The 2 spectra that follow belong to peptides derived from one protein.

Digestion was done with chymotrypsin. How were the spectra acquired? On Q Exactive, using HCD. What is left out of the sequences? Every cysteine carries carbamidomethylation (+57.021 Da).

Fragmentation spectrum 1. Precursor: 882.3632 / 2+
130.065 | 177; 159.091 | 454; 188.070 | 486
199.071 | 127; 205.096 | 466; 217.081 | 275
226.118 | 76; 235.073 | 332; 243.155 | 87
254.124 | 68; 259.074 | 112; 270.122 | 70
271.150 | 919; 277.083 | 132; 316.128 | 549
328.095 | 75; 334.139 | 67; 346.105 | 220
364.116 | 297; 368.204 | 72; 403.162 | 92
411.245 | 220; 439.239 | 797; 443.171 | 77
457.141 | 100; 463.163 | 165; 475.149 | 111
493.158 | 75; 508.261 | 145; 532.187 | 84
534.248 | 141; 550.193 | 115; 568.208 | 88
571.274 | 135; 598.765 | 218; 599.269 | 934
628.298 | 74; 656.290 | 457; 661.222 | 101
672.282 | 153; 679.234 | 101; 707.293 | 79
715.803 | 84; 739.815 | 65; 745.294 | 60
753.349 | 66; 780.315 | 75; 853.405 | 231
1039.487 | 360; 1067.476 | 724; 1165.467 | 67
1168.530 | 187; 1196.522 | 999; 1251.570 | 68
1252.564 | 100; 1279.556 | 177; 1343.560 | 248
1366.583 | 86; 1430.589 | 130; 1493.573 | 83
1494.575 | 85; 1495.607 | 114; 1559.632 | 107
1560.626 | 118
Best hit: RNPACGPQWEM[Oxidation]SEW
Probability correct: 99%
What each peak is:
159.09 immonium W
199.07 internal SE-H2O
205.10 y(1)
217.08 internal SE
226.12 internal PQ
235.07 internal M[Oxidation]S
243.16 a(2)
254.12 b(2)-NH3
259.07 internal EM[Oxidation]-H2O
271.15 b(2)
277.08 internal EM[Oxidation]
316.13 y(2)-H2O
334.14 y(2)
346.11 internal EM[Oxidation]S-H2O
364.12 internal EM[Oxidation]S
368.20 b(3)
403.16 y(3)-H2O
411.25 a(4)
439.24 b(4)
443.17 internal NPAC
463.16 internal WEM[Oxidation]
493.16 internal EM[Oxidation]SE
534.25 b(9)++
550.19 y(4)-H2O
568.21 y(4)
571.27 a(5)
598.77 b(10)++
599.27 b(5)
628.30 a(6)
656.29 b(6)
672.28 b(11)++
679.23 y(5)-H2O
715.80 b(12)++
753.35 b(7)
780.32 b(13)++
1039.49 a(9)
1067.48 b(9)
1165.47 y(9)
1168.53 a(10)
1196.52 b(10)
1279.56 b(11)-CH4SO
1343.56 b(11)
1366.58 b(12)-CH4SO
1430.59 b(12)
1493.57 y(12)
1494.58 y(12) isotope
1559.63 b(13)
1560.63 b(13) isotope

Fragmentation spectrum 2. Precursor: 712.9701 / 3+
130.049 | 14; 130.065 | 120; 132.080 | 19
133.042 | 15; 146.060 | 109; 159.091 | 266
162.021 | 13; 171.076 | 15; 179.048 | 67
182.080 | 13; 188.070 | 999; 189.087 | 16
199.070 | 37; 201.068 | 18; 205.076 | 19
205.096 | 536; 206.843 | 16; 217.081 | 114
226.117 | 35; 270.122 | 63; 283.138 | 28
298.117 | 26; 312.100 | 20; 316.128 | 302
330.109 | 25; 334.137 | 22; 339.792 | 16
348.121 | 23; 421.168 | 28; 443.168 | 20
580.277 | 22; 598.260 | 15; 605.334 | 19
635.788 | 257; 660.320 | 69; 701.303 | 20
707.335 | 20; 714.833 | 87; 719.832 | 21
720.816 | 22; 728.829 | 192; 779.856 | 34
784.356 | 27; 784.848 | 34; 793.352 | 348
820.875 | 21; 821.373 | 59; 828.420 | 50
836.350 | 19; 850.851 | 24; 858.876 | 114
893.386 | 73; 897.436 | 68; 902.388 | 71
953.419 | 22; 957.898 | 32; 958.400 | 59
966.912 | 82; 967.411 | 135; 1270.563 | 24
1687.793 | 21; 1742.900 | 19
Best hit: KTCRNPACGPQWEMSEW
Probability correct: 99%
What each peak is:
133.04 immonium C(cam)
159.09 immonium W
189.09 internal SE-CO
199.07 internal SE-H2O
205.10 y(1)
217.08 internal SE
226.12 internal PQ
283.14 internal NPA
316.13 y(2)-H2O
330.11 internal EMS-H2O
334.14 y(2)
348.12 internal EMS
421.17 y(3)
443.17 internal NPAC
635.79 b(11)++
660.32 b(5)
719.83 b(12)-H2O++
728.83 b(12)++
784.36 b(13)-H2O++
784.85 b(13)-NH3++
793.35 b(13)++
828.42 b(7)
858.88 b(14)++
893.39 b(15)-H2O++
902.39 b(15)++
957.90 b(16)-H2O++
958.40 b(16)-NH3++
966.91 b(16)++
967.41 b(16)++ isotope
1270.56 b(11)

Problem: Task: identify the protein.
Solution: ADAMTS-like protein 2 (Adamtsl2, Q7TSK7).

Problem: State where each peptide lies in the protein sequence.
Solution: KTCRNPACGPQWEMSEW (684-700), RNPACGPQWEMSEW (687-700).

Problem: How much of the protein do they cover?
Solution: Out of 957 residues, 17; that is 2%.